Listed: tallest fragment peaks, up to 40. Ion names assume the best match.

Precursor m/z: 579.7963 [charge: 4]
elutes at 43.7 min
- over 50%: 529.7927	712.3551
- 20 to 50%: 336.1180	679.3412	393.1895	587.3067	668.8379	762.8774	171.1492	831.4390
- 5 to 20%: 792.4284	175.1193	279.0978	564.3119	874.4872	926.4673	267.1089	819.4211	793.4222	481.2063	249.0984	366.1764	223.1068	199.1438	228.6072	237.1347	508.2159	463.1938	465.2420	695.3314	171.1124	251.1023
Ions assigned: a2 (171.1492); y1 (175.1193); b2 (199.1438); internal SY-CO (223.1068); internal HV (237.1347); internal EH-H2O (249.0984); internal SY (251.1023); internal EH (267.1089); internal YD (279.0978); internal VEH (366.1764); y3 (393.1895); b4 (465.2420); internal EHVD (481.2063); y4 (508.2159); y9(2+) (529.7927); b5 (564.3119); y10(2+) (587.3067); y11(2+) (668.8379); b6 (679.3412); y12(2+) (712.3551); y13(2+) (762.8774); b7 (792.4284); y14(2+) (819.4211); y7 (831.4390); y16(2+) (926.4673)
Best match: VVEHVDITSYDARPIIDSMR (prob. 99%)
Chemical formula: C100H162N28O33S
Bonds covered: 13 of 19
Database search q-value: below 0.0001
Protein: Deoxyhypusine synthase-like protein (CC_0359, Q9AB72)
Position in protein: 34-53
Species: Caulobacter vibrioides
Precursor neutral mass: 2315.156 Da
Order not fixed by the main ion series: E3-H4, A12-R13, P14-I16, S18-M19

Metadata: Derived from Caulobacter vibrioides. Recorded for this sample: strain: NA1000 derivative; material: cells; extract: anti-FLAG co-immunoprecipitation after formaldehyde crosslinking. Peptides were generated by digestion with trypsin. The instrument in this experiment was Q Exactive Plus; ions were fragmented by HCD.